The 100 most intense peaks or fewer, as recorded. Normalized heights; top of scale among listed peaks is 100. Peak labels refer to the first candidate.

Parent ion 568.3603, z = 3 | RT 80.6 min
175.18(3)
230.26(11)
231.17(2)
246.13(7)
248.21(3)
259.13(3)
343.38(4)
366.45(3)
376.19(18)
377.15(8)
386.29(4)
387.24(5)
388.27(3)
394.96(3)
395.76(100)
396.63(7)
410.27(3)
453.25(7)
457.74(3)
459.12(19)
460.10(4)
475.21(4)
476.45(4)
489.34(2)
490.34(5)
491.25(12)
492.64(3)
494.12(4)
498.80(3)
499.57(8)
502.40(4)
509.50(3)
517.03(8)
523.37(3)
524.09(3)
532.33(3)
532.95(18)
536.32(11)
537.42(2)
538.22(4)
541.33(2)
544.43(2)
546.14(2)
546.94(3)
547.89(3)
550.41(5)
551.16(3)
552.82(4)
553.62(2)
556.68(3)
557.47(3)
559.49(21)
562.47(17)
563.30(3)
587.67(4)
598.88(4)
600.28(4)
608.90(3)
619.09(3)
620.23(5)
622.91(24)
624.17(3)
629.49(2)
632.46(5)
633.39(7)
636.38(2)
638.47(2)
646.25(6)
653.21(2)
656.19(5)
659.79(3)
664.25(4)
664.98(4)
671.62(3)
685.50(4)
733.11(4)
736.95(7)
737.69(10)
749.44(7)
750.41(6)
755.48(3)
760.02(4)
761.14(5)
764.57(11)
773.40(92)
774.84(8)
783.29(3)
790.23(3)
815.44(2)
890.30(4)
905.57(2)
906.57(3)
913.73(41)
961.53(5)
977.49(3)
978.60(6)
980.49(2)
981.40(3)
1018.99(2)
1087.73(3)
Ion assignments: 230.26 = b2 2+ | 376.19 = y1 | 395.76 = y3 2+ | 459.12 = b2 | 460.10 = b2 13C | 562.47 = precursor-H2O 3+ | 622.91 = y7 2+ | 773.40 = y3-NH3 | 905.57 = y4 | 913.73 = b6
Hits:
1. [+229.1629]-NDILIDGK[+229.1629]K[+229.1629] (90%)
Modified residues: a TMT 6/10/11-plex tag on the N-terminus, a TMT 6/10/11-plex tag on K8 and a TMT 6/10/11-plex tag on K9
Mass error: -0.4 ppm
Share of listed intensity explained: 44%
Cleavages seen: 4 of 8
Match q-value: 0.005
Observed mass: 1702.059 Da

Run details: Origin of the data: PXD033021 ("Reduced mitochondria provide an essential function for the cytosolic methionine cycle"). The sample was obtained from Paratrimastix pyriformis. Proteolytic enzyme: trypsin. Acquisition: CID on Orbitrap Fusion. Expect fragment mass errors of up to 0.5 m/z.